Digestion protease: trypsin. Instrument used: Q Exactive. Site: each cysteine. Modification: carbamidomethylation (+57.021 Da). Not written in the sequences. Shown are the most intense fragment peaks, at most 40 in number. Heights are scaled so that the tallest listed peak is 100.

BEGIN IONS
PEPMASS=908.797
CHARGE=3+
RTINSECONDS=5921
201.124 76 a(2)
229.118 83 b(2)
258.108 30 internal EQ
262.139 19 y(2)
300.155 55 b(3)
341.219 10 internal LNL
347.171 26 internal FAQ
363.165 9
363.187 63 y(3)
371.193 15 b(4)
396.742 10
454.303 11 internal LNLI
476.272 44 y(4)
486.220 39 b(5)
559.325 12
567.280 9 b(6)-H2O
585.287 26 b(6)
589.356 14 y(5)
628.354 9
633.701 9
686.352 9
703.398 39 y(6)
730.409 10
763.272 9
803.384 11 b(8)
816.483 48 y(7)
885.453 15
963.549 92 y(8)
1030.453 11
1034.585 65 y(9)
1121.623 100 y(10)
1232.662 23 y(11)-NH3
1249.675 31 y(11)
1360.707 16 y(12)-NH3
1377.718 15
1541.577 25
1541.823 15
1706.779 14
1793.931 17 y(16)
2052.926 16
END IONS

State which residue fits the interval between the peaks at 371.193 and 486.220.
Peak-to-peak difference 115.027; matches aspartate (D), residue mass 115.027.

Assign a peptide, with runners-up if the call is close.
DLAADVFAQLSSEQQSAFLNLITDK
Estimated confidence: 99%
Other possibilities: none